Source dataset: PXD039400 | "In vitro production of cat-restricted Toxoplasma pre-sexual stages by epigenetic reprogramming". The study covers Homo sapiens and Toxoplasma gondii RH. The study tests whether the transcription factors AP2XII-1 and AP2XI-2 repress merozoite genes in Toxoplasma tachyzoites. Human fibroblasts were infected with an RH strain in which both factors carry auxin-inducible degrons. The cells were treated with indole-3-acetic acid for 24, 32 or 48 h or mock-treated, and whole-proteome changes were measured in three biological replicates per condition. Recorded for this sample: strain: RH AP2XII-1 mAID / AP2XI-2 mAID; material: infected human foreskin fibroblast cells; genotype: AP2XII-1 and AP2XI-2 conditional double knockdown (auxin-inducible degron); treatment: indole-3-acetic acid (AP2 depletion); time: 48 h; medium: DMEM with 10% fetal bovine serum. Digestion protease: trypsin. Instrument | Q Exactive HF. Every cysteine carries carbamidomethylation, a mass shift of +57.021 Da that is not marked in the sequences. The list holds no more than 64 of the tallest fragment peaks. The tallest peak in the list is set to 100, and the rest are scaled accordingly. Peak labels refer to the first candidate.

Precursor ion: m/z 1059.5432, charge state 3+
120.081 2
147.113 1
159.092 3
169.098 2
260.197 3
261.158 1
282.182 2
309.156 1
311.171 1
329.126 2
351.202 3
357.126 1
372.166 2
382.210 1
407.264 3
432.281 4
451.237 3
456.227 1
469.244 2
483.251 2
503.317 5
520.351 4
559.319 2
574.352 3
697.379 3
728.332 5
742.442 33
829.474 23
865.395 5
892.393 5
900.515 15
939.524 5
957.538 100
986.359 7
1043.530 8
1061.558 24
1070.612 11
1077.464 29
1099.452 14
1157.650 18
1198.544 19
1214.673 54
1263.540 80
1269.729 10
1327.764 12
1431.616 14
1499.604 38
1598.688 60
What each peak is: 147.113 = y1, 260.197 = y2, 432.281 = y4, 503.317 = y5, 574.352 = y6, 742.442 = y8, 829.474 = y9, 900.515 = y10, 957.538 = y11, 1070.612 = y12, 1157.650 = y13, 1214.673 = y14, 1327.764 = y15, 372.166 = b3, 728.332 = b7, 1077.464 = b10, 1263.540 = b11, 1431.616 = b13, 939.524 = y11-H2O, 169.098 = int PA, 261.158 = int FL, 282.182 = int PAL, 311.171 = int PAAA, 382.210 = int PAAAA, 120.081 = imm(F), 159.092 = imm(W)
Peptide call: YAHPTSAFSDWPALSAFLGSLGASPAAAATLK (99%)
Mods: none | Calculated monoisotopic mass: 3175.5978 Da | Bond coverage: 18 of 31 | Source protein: methionine--tRNA ligase (BN1205_083160, B9QDZ9)